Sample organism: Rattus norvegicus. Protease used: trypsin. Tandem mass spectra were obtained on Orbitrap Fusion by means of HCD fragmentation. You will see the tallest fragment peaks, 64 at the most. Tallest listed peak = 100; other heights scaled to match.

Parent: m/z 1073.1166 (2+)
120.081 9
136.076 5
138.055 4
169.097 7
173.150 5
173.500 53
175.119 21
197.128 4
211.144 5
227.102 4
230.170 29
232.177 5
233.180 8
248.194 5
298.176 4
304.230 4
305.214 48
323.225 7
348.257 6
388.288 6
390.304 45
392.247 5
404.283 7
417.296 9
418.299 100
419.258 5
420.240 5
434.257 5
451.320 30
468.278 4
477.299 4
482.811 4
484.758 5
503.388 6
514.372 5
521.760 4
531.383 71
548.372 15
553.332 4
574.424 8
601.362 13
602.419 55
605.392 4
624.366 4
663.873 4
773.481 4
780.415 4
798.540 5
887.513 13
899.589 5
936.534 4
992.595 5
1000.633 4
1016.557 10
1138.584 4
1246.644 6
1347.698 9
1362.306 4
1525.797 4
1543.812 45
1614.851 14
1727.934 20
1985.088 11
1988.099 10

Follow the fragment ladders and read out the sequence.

The precursor m/z of 1073.1166 at charge 2+ translates to a neutral mass of 2144.219 Da.

The y-ion series, read from the C-terminus, with a start of 19.018 (water plus a proton):
y1 175.119: +156.101 = R
y(n) 514.372: +339.253 = an unassigned stretch
y(n) 887.513: +373.141 = an unassigned stretch
y(n) 1016.557: +129.044 = E
y(n) 1246.644: +230.087 = a gap that may be E + T (this step gives no order)
y(n) 1347.698: +101.054 = T
y(n) 1543.812: +196.114 = a gap that may be P + V (this step gives no order)
y(n) 1614.851: +71.039 = A
y(n) 1727.934: +113.083 = L/I
Intact peptide (MH+) less the final y ion: 417.29 = L/I with the terminal +304.21

From a start of one proton (1.007), the b ions read from the N-terminal end:
b1 418.299: +417.292 = L/I with the terminal +304.21
b2 531.383: +113.084 = L/I
b3 602.419: +71.036 = A
b5 798.540: +196.121 = a gap that may be P + V (this step gives no order)
b6 899.589: +101.049 = T
b7 1000.633: +101.044 = T

Given the precursor mass, the b ion at 1000.633 and the y ion at 1016.557 break bonds that are 129.04 apart: E

That gives [TMTpro]-LLA<gap 196.121>TTEE<gap 373.141><gap 339.253>R; these steps do not settle the rest. Leu and Ile weigh the same, so both are written L.

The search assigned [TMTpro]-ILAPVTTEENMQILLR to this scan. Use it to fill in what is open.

PV accounts for the 196.121 gap (calc. 196.121).
NMQ accounts for the 373.141 gap (calc. 373.142).
ILL accounts for the 339.253 gap (calc. 339.252).
Peptide mass: 2144.220 Da (calculated).

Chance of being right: 99%
Labelled peaks: 175.12 y1, 514.37 y4, 887.51 y7, 1016.56 y8, 1246.64 y10, 1347.70 y11, 1543.81 y13, 1614.85 y14, 1727.93 y15, 418.30 b1, 531.38 b2, 602.42 b3, 798.54 b5, 899.59 b6, 1000.63 b7, 1525.80 y13-H2O, 390.30 a1, 503.39 a2, 574.42 a3, 169.10 int AP, 197.13 int PV, 298.18 int PVT, 305.21 cleaved tag